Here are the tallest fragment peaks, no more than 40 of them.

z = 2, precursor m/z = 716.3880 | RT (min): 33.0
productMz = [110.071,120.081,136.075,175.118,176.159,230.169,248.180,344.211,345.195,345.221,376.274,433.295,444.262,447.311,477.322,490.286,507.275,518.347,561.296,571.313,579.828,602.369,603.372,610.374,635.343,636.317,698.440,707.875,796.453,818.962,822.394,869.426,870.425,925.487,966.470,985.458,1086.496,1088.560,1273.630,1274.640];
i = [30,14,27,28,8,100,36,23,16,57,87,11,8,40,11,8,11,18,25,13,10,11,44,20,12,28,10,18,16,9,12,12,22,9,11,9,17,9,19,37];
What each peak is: 136.075 -> imm. Y; 230.169 -> whole tag; 344.211 -> b1; 376.274 -> y1; 447.311 -> y2; 507.275 -> b2; 610.374 -> y3; 636.317 -> b3; 707.875 -> prec-NH3^2; 796.453 -> y4; 822.394 -> b4; 925.487 -> y5; 985.458 -> b5; 1088.560 -> y6
Sequences that fit:
* [+229.1629]-NYEWYAK[+229.1629] (0.99)
Modifications: a TMT 6/10/11-plex tag on the N-terminus and a TMT 6/10/11-plex tag on K7
Calculated mass: 1430.7600 Da
Error: +1.0 ppm
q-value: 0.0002

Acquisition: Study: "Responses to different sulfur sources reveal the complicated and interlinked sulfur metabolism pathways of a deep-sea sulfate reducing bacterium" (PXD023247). Taxon: Oceanidesulfovibrio marinus. Recorded for this sample: run type: fraction series; strain: CS1; material: cells. The peptides result from digestion with trypsin. Which instrument and fragmentation? Q Exactive Plus and HCD.